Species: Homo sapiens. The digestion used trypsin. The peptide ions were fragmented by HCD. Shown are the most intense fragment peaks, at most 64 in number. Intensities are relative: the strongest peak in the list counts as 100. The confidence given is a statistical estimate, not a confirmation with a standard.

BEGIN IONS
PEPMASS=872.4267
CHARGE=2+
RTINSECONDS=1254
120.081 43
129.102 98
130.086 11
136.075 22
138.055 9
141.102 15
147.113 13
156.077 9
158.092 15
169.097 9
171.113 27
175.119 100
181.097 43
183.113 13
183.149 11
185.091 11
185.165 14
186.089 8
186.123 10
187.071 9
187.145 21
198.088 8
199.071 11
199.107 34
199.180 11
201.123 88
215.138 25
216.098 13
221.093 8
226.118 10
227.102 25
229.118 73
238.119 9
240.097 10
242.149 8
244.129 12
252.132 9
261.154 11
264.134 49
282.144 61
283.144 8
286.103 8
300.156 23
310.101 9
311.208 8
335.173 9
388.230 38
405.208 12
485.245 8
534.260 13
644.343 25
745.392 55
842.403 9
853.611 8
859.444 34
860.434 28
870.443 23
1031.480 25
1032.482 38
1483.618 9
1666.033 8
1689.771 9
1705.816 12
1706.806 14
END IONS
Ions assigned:
ion	m/z
y1 +R	175.119
y3 +NV	388.230
y6 +AAN	644.343
y7 +T	745.392
y8 +N[+0.9840]	860.434
y10 +GD	1032.482
b2 +VE	229.118
b3 +A	300.156
y1-NH3	158.092
y4-NH3	485.245
y8-H2O	842.403
b3-H2O	282.144
a2	201.123
int(TAA-H2O)	226.118
int(TAA)	244.129
Candidate peptides: {"VEAPTTLGDN[+0.9840]TAANNVR": "high, 99%"}
Formula: C71H118N22O29
Calculated mass: 1742.8435 Da
Precursor mass error: -2.7 ppm
Precursor neutral mass: 1742.839 Da